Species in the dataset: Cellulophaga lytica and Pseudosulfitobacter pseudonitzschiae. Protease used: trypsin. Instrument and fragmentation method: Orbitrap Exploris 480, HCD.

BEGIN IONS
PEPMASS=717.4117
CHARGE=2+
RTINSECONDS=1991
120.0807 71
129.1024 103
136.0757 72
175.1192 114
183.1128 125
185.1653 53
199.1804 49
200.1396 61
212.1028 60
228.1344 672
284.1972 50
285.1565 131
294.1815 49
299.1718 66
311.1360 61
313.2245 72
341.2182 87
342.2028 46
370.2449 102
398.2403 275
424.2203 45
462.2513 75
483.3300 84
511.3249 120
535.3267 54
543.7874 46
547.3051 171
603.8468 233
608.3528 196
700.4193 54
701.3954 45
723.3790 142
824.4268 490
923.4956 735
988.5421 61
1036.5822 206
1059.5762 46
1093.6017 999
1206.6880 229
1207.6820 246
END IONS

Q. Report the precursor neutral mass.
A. Multiplying (m/z − 1.00728) by 2 gives a neutral mass of 1432.809 Da.

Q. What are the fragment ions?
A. 175.1192 = y1; 608.3528 = y5; 723.3790 = y6; 824.4268 = y7; 923.4956 = y8; 462.2513 = y8++; 1036.5822 = y9; 1093.6017 = y10; 547.3051 = y10++; 1206.6880 = y11; 603.8468 = y11++; 228.1344 = b3; 341.2182 = b4; 398.2403 = b5; 511.3249 = b6; 200.1396 = a3; 313.2245 = a4; 370.2449 = a5; 483.3300 = a6; 284.1972 = int. AVI; 120.0807 = Imm-F; 1207.6820 = y11 isotope

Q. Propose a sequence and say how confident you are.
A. {"GAVIGIVTDAFSKR": 0.99}

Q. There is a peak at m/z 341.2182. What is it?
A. The signal at m/z 341.2182 corresponds to b4, namely the first 4 residues (GAVI), charge 1+.

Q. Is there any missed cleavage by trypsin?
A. 1 missed, following K13.